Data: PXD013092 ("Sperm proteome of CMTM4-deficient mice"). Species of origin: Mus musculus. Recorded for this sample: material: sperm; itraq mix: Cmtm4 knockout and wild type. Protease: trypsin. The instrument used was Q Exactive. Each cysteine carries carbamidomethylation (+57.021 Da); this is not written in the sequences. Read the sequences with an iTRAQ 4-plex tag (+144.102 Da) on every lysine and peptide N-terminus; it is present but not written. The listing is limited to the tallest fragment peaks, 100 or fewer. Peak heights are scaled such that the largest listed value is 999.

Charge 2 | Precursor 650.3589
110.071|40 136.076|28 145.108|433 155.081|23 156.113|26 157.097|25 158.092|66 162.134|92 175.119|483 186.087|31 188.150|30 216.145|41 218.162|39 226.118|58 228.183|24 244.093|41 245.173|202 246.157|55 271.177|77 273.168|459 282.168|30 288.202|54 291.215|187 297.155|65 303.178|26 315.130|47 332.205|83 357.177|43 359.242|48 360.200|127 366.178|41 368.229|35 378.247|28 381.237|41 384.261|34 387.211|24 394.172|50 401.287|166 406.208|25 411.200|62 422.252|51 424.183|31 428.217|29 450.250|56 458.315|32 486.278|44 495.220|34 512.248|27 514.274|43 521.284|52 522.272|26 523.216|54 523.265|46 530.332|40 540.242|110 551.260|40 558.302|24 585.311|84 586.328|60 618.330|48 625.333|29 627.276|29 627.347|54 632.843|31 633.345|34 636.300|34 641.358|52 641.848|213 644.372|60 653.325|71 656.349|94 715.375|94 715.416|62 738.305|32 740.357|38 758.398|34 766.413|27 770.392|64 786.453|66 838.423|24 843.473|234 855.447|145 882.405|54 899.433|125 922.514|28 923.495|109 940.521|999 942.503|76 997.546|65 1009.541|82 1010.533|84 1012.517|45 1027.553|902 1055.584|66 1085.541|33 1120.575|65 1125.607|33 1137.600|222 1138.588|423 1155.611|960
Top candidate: QSPGAANELLR
Confidence: near certain, 99%
PTMs: only the fixed ones
Formula: C52[13C]3H94N17[15N]O18
Calculated monoisotopic mass: 1298.7064 Da
Matched intensity: 61%
Cleavages seen: 10 of 10
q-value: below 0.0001
Protein: Neuroblastoma amplified sequence (Nbas, E9Q411)
Location: 944-954
Species: Mus musculus
Residues the ladder does not order: none
Peaks accounted for:
175.119: y1
288.202: y2
401.287: y3
530.332: y4
644.372: y5
715.416: y6
786.453: y7
843.473: y8
940.521: y9
1027.553: y10
273.168: b1
360.200: b2
514.274: b4
585.311: b5
656.349: b6
770.392: b7
899.433: b8
1012.517: b9
1125.607: b10
158.092: y1-NH3
271.177: y2-NH3
384.261: y3-NH3
627.347: y5-NH3
922.514: y9-H2O
923.495: y9-NH3
1009.541: y10-H2O
1010.533: y10-NH3
882.405: b8-NH3
245.173: a1
332.205: a2
486.278: a4
641.358: precursor-H2O(2+)
641.848: precursor-NH3(2+)
155.081: int(PG)
186.087: int(AN)
226.118: int(PGA)
244.093: int(NE)
297.155: int(PGAA)
315.130: int(ANE)
357.177: int(NEL)
411.200: int(PGAAN)
428.217: int(ANEL)
540.242: int(PGAANE)
145.108: whole tag